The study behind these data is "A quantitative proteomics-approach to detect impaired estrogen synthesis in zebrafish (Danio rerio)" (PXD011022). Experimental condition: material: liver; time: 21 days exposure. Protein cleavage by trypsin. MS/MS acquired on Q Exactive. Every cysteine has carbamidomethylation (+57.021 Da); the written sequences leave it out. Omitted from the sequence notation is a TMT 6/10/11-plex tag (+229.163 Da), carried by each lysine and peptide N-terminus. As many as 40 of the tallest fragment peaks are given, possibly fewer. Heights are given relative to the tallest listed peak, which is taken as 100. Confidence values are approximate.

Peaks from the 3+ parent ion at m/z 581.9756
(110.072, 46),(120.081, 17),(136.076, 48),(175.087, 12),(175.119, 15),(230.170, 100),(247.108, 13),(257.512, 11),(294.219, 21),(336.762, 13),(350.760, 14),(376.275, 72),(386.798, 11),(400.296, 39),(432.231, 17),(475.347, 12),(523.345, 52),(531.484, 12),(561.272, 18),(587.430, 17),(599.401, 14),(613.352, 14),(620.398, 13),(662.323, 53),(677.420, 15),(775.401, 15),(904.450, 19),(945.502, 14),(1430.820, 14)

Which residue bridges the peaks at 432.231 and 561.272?
Gap 129.041: glutamate (E), residue mass 129.043.

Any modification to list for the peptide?
No modification to report.

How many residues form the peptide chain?
Residues: 11.

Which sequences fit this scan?
SDETIEYGPFK 0.99

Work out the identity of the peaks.
230.170 [intact tag] | 376.275 [y1] | 662.323 [b4] | 523.345 [y2] | 136.076 [Y immonium] | 904.450 [b6] | 561.272 [b3] | 120.081 [F immonium] | 432.231 [b2] | 775.401 [b5] | 677.420 [y4] | 620.398 [y3]

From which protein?
Dolichyl-diphosphooligosaccharide--protein glycosyltransferase subunit 1 (rpn1, Q8AYB9), residues 185 to 195.

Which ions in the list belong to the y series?
y1, y2, y3 and y4.

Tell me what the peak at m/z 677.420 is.
m/z 677.420 is due to y4, that is, the last 4 residues (GPFK), charge 1+.

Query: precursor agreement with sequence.
Against the calculated m/z of 581.9784, the error is -4.7 ppm.